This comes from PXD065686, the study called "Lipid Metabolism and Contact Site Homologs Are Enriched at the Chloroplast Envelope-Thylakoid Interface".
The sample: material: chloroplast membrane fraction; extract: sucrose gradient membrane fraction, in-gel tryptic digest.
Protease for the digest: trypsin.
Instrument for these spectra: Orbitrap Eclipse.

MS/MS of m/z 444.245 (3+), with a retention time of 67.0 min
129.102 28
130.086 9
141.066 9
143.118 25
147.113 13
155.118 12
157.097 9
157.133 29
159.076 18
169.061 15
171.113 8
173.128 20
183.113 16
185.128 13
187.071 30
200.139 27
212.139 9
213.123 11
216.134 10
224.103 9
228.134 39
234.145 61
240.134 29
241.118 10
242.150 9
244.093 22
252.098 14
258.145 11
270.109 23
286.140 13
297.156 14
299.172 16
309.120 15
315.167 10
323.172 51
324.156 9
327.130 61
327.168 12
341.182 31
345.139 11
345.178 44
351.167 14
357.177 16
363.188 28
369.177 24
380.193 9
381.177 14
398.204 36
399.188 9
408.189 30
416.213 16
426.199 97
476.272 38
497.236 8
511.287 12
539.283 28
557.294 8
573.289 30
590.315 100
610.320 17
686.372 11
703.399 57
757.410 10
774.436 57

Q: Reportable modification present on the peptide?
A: None to report.

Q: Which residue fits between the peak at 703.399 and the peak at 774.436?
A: The match is alanine (A): gap 71.037, residue mass 71.037.

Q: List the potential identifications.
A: EGTVGIALNLESK, probability 0.99

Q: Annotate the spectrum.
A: 129.102 is y1-H2O, 130.086 is y1-NH3, 143.118 is int(GI-CO), 147.113 is y1, 157.097 is int(VG), 157.133 is int(IA-CO), 159.076 is a2, 169.061 is b2-H2O, 171.113 is int(GI), 185.128 is int(IA), 187.071 is b2, 200.139 is int(LN-CO), 216.134 is y2-H2O, 228.134 is int(LN), 234.145 is y2, 240.134 is int(GTV-H2O), 242.150 is int(GIA), 258.145 is int(GTV), 270.109 is b3-H2O, 299.172 is int(ALN), 315.167 is int(GTVG), 345.178 is y3-H2O, 357.177 is int(NLE), 363.188 is y3, 369.177 is b4-H2O, 426.199 is b5-H2O, 476.272 is y4, 539.283 is b6-H2O, 557.294 is b6, 573.289 is y5-NH3, 590.315 is y5, 610.320 is b7-H2O, 686.372 is y6-NH3, 703.399 is y6, 757.410 is y7-NH3, 774.436 is y7

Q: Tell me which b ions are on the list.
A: b2 and b6.

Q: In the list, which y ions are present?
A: y1, y2, y3, y4, y5, y6 and y7.

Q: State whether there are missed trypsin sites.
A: Missed cleavages: none.